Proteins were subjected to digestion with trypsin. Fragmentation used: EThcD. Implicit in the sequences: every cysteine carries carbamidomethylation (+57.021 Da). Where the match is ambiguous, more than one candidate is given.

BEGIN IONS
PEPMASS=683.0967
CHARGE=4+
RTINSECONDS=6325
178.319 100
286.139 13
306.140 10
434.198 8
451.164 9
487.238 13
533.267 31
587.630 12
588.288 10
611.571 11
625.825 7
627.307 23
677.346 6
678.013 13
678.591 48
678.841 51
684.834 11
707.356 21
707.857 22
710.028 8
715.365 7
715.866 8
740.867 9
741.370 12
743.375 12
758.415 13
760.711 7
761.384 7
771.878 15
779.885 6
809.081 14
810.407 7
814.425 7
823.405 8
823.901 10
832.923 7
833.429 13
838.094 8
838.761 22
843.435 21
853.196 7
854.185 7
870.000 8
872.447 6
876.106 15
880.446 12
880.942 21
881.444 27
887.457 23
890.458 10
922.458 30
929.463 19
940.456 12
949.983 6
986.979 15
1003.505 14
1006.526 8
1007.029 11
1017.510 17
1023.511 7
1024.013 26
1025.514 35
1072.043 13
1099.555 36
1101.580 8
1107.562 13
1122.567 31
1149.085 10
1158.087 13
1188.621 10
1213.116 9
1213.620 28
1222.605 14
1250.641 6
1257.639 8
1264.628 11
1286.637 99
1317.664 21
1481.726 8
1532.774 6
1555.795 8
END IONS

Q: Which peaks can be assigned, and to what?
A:
306.140 c3
434.198 c4
487.238 z4
533.267 c5
588.288 z5
625.825 z11++
627.307 b6-NH3
678.591 parent-H2O++++
678.841 parent-NH3++++
707.356 z12++
707.857 z12++ iso1
715.365 y12++
715.866 y12++ iso1
740.867 c13++
741.370 c13++ iso1
758.415 c7
771.878 z13++
779.885 y13++
809.081 z21+++
814.425 y21+++
823.405 y14++
823.901 y14++ iso1
832.923 c15++
833.429 c15++ iso1
838.094 z22+++
843.435 y22+++
876.106 z23+++
881.444 y23+++
887.457 c8
922.458 z16++
929.463 z8
986.979 z17++
1006.526 c18++
1007.029 c18++ iso1
1072.043 c19++
1099.555 z19++
1101.580 c10
1107.562 y19++
1122.567 c20++
1149.085 z20++
1158.087 c21++
1188.621 c11
1213.116 z21++
1222.605 c22++
1250.641 z11
1286.637 c23++
1317.664 c12

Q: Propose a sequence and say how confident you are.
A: SNSQVKPETLSEYLAHLPMTAEQR (99%)

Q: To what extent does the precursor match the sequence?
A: Referenced to the computed m/z of 683.0945, the error is +3.2 ppm.